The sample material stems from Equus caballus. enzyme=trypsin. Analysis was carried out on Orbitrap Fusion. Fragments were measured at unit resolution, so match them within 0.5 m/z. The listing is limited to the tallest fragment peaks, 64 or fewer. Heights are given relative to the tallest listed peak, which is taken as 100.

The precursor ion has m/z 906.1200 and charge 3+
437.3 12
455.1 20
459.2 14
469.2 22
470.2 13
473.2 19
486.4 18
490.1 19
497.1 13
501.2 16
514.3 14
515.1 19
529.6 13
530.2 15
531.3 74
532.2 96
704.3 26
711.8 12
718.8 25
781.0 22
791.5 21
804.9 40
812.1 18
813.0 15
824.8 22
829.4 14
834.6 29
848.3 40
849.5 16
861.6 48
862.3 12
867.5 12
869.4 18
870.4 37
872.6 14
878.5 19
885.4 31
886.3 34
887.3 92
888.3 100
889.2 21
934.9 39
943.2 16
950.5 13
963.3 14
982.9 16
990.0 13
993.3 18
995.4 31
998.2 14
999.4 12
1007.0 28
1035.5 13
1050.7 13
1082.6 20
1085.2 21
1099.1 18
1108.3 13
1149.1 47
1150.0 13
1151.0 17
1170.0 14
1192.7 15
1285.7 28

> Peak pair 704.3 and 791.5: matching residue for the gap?
Between the peaks lies a gap of 87.2, matching serine (S), for which the residue mass is 87.0.

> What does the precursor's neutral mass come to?
The expression (m/z − 1.00728) × 3 evaluates to 2715.338 Da.

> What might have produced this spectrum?
- ILGDM[+15.9949]RPGDYFDLVLFGSGVQSWK | 0.99

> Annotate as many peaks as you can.
- b9++, 486.4
- y4-H2O, 530.2
- y6, 704.3
- y7, 791.5
- b14++, 804.9
- y8, 848.3
- y8 isotope, 849.5
- b15++, 861.6
- b16++, 934.9
- b17++, 963.3
- y9, 995.4
- b18++, 1007.0
- b19++, 1035.5
- b20++, 1085.2
- b21++, 1149.1
- b22++, 1192.7
- b23++, 1285.7

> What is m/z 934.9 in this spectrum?
At m/z 934.9: b16++, corresponding to the first 16 residues (ILGDMRPGDYFDLVLF), charge 2+.

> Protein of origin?
Inter-alpha-trypsin inhibitor heavy chain H1 (ITIH1, A0A9L0S1S1), residues 317 to 340.